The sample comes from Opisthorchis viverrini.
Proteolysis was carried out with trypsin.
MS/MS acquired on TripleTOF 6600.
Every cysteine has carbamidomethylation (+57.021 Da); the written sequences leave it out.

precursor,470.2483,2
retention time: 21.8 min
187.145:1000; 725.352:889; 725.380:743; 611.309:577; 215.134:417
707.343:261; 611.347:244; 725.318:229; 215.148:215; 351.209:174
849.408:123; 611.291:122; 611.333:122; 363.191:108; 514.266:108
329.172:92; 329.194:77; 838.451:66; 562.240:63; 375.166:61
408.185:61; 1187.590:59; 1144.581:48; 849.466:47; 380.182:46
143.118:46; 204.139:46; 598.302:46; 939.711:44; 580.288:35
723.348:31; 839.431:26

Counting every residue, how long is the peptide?
Length: 8 residues.

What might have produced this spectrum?
TLNPYFGK
Confidence: very high, 99%

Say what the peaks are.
{"y2": 204.14, "y3": 351.21, "y4": 514.27, "y5": 611.31, "y6": 725.35, "y6 2+": 363.19, "y7": 838.45, "b2": 215.13, "b3": 329.17, "a2": 187.15, "int NPY": 375.17, "int PYF": 408.19}

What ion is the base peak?
Identity of m/z 187.145: a2 - the first 2 residues (TL), charge 1+, minus CO.

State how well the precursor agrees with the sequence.
The error is -4.4 ppm, given a calculated m/z of 470.2504.

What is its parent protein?
C2 domain-containing protein (T265_08582, A0A074ZD10), residues 1586 to 1593.